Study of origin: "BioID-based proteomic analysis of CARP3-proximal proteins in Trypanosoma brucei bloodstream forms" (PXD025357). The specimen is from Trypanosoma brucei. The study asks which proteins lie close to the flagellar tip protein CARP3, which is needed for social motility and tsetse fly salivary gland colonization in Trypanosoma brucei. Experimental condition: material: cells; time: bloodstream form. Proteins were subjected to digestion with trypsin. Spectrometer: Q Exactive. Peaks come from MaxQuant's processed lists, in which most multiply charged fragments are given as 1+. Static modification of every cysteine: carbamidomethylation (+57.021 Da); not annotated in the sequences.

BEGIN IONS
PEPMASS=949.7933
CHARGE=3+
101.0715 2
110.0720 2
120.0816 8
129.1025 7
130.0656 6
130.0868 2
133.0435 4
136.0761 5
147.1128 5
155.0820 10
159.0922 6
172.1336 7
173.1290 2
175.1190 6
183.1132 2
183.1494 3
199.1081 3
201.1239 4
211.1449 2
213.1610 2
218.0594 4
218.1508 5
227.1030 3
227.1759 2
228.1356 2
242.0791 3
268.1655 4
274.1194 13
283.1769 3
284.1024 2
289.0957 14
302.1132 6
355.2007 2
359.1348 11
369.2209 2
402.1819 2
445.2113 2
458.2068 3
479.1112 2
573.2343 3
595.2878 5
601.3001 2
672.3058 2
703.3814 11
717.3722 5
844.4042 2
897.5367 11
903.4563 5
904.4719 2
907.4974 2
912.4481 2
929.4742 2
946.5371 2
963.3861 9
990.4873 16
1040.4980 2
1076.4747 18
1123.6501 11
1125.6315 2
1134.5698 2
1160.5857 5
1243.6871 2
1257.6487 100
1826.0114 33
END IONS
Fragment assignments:
147.1128,y1 +K
218.1508,y2 +A
717.3722,y6
903.4563,y7 +W
990.4873,y8 +S
1160.5857,y10 +GI
1257.6487,y11 +P
201.1239,b2 +VT
963.3861,b8
1076.4747,b9 +L
129.1025,y1-H2O
130.0868,y1-NH3
183.1132,b2-H2O
173.1290,a2
155.0820,internal PG
183.1494,internal IP-CO
211.1449,internal IP
218.0594,internal CG
227.1759,internal LI
268.1655,internal IPG
274.1194,internal IC
289.0957,internal CGA
402.1819,internal ICGA
101.0715,imm. Q
133.0435,imm. C(cam)
159.0922,imm. W
Rank 1: VTEQMMDQLICGAIPGISWEELQAK
Certainty: 0.90
Lower-ranked matches: none in contention
Modified residues: only the fixed ones; Molecular formula: C123H199N31O40S3; Monoisotopic mass: 2846.3653 Da; Backbone bonds with an ion: 10 of 24; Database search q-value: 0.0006; Taxon: Trypanosoma brucei; Observed mass: 2846.358 Da